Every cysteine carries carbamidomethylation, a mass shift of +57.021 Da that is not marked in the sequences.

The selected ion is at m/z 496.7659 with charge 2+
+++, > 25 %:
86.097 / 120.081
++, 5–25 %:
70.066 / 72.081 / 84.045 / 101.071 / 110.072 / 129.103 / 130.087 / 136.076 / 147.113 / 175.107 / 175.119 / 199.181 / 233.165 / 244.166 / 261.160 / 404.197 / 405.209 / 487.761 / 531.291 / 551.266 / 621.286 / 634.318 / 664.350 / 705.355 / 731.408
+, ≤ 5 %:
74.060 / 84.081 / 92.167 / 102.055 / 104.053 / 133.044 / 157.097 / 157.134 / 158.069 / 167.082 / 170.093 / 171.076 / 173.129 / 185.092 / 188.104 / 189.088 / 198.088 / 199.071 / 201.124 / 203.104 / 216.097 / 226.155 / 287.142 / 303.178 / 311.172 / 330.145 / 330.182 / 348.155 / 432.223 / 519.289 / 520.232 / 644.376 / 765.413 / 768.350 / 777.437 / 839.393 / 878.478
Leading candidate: QSLLFCPK
Assignment confidence: 0.99
PTMs: only the fixed ones
Monoisotopic mass: 991.5161 Da
Error: +1.2 ppm
Share of listed intensity explained: 63%
Backbone bonds with an ion: 6 of 7
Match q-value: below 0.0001
From protein: OCIA domain-containing protein 2 (Ociad2, Q9D8W7)
Location: 22-29
Measured neutral mass: 991.517 Da
Order not shown by the fragments: Q1-S2
Identified fragments: 86.097 = imm L/I, 120.081 = imm F, 233.165 = int. LF-28, 70.066 = imm P, 244.166 = y2, 487.761 = precursor-18^2+, 551.266 = y4, 130.087 = y1-17, 84.045 = imm Q-17, 664.350 = y5, 404.197 = y3, 129.103 = y1-18, 101.071 = a1, 261.160 = int. LF, 147.113 = y1, 173.129 = int. SL-28, 198.088 = b2-18, 84.081 = imm K-17, 777.437 = y6, 216.097 = b2, 201.124 = int. SL, 226.155 = y2-18, 199.071 = b2-17, 133.044 = imm C(cam), 188.104 = a2, 311.172 = b3-18

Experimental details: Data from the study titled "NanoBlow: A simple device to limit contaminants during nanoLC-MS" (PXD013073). Biological source: Mus musculus. Recorded for this sample: material: brain tryptic digest; dose: 100 ng peptide injected. Proteins were proteolysed with trypsin. Fragmentation by HCD; spectra measured on Q Exactive.